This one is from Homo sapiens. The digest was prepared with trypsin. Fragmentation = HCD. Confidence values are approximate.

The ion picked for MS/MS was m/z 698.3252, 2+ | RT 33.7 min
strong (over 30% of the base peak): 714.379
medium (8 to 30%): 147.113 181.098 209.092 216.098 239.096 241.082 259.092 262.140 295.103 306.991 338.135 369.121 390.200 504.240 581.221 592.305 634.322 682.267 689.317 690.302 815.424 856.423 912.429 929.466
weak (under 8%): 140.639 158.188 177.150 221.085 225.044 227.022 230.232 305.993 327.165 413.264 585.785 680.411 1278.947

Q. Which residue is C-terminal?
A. Residue: lysine (K).

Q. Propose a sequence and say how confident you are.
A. [Gln->pyro-Glu]-QPEENTPLNGADK (99%)

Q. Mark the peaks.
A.
mz,ion
714.379,y_7
338.135,b_3
504.240,y_5
209.092,b_2
390.200,y_4
929.466,y_9
815.424,y_8
682.267,b_6
241.082,int(EE-H2O)
216.098,int(NT)
689.317,prec-H2O++
262.140,y_2
259.092,int(EE)
147.113,y_1
581.221,b_5
181.098,a_2

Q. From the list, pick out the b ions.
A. b2, b3, b5 and b6.

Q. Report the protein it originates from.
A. TPA-induced transmembrane protein (TTMP, Q5BVD1), residues 21 to 33.